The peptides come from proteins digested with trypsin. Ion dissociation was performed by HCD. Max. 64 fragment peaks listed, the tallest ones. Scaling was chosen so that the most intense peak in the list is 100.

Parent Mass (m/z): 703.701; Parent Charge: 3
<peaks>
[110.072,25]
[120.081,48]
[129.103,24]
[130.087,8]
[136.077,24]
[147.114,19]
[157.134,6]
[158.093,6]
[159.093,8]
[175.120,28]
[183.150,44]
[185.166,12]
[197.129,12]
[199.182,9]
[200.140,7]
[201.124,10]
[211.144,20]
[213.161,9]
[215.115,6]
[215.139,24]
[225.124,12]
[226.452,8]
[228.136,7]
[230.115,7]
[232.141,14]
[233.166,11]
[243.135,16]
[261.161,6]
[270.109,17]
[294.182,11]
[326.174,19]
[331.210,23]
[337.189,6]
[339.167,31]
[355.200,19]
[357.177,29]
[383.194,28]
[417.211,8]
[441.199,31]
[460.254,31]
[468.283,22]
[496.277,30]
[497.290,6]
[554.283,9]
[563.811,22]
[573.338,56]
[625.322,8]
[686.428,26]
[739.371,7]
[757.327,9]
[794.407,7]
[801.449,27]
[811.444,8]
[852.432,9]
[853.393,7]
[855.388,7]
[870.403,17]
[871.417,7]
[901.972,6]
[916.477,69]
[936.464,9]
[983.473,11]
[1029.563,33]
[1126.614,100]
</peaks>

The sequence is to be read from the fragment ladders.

From precursor m/z 703.701 and charge 3+, the neutral mass comes to 2108.081 Da.

With water plus a proton (19.018) as the starting point, the y ladder from the C-terminus reads:
y1 175.120: +156.102 = R
y2 232.141: +57.021 = G
y3 331.210: +99.069 = V
y4 460.254: +129.044 = E
y5 573.338: +113.084 = L/I
y6 686.428: +113.090 = L/I
y7 801.449: +115.021 = D
y8 916.477: +115.028 = D
y9 1029.563: +113.086 = L/I
y10 1126.614: +97.051 = P
Last y ion to whole peptide (MH+): 982.47 = a stretch that the mass alone does not identify

b ions, from the N-terminus, starting at a proton (1.007):
b2 243.135: +242.128 = maybe E + L/I, or K + N; order not shown
b3 357.177: +114.042 = N
b? 757.327: +400.150 = a stretch that the mass alone does not identify
b? 870.403: +113.076 = L/I

Joining the ladders at b 870.403 and y 1126.614: 113.08 = L/I

Reading, N- to C-terminus: [242.128 Da]N[400.150 Da]LLPLDDLLEVGR (unresolved stretches are given as masses). Any L could be I.

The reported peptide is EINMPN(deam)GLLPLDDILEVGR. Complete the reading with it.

242.128: EI, 242.127 by calculation
400.150: MPN(deam)G, 400.142 by calculation
The peptide's calculated mass is 2108.082 Da.

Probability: 95%
Explained peaks: 175.120 y1 +R, 232.141 y2 +G, 331.210 y3 +V, 460.254 y4 +E, 573.338 y5 +L, 686.428 y6 +I, 801.449 y7 +D, 916.477 y8 +D, 1029.563 y9 +L, 1126.614 y10 +P, 563.811 y10++, 811.444 y15++, 243.135 b2 +EI, 357.177 b3 +N, 757.327 b7, 870.403 b8 +L, 158.093 y1-NH3, 215.115 y2-NH3, 225.124 b2-H2O, 339.167 b3-H2O, 215.139 a2, 183.150 LP-CO internal, 200.140 IN-CO internal, 211.144 LP internal, 228.136 IN internal, 270.109 PN(deam)G internal, 326.174 PLD internal, 383.194 PN(deam)GL internal, 441.199 PLDD internal, 496.277 PN(deam)GLL internal, 554.283 PLDDI internal